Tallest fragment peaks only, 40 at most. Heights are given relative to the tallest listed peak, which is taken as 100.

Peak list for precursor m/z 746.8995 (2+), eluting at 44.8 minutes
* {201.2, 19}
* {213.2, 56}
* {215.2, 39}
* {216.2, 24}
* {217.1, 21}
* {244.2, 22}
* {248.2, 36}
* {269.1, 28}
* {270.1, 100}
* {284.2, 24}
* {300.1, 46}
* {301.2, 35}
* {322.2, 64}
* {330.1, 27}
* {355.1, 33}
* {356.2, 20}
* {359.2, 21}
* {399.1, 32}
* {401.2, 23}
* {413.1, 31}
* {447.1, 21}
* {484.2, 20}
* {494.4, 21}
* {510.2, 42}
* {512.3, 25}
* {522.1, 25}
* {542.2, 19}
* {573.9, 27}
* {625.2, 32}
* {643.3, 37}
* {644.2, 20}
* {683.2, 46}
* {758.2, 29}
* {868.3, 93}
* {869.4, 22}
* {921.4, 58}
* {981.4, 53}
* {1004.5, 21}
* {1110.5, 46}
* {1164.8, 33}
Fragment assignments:
213.2: b2+
248.2: y2+
270.1: b3+
330.1: y3-NH3+
355.1: a4+
484.2: a5+
510.2: y4+
512.3: b5+
625.2: y5+
868.3: y8+
869.4: y8+ isotope
981.4: y9+
1110.5: y10+
Top candidate: VIGLEIGADDYVTK (99%)
Modifications: none; Elemental formula: C67H109N15O23; Calculated mass: 1491.7821 Da; Matched intensity: 42%; Source protein: Transcriptional regulatory protein WalR (walR, P37478); Residues the ladder does not order: V1-I2, G7-D9, Y11-V12, T13-K14

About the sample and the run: The sample was prepared from Bacillus subtilis subsp. subtilis NCIB 3610 = ATCC 6051 = DSM 10. Proteins were proteolysed with trypsin. Fragmentation was done with HCD. Expect fragment mass errors of up to 0.5 m/z.